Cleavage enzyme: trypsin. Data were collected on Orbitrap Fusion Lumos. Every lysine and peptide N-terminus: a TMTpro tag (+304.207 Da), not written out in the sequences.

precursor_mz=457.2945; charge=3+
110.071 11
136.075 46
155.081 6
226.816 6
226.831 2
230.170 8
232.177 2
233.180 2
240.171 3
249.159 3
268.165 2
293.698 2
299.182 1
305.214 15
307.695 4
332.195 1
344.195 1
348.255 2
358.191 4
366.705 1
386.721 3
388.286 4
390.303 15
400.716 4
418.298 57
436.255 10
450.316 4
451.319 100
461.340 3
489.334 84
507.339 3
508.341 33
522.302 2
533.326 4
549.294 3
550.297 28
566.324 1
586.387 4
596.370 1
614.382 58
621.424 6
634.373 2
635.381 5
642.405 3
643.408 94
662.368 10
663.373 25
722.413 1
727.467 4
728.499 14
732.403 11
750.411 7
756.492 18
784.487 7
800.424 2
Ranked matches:
  IAPGLYK, probability 0.99
Mods: only the fixed ones
Chemical formula: C53[13C]14H110N10[15N]4O15
Backbone bonds with an ion: 6 of 6
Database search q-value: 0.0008
Fragment annotation:
y1 451.319
y2 614.382
y2^2+ 307.695
y3 727.467
y4 784.487
b1 418.298
b2 489.334
b3 586.387
b4 643.408
b5 756.492
y2-H2O 596.370
y2-NH3^2+ 299.182
a1 390.303
a2 461.340
a5 728.499
internal PG 155.081
internal PGL 268.165
immonium Y 136.075
tag ion 305.214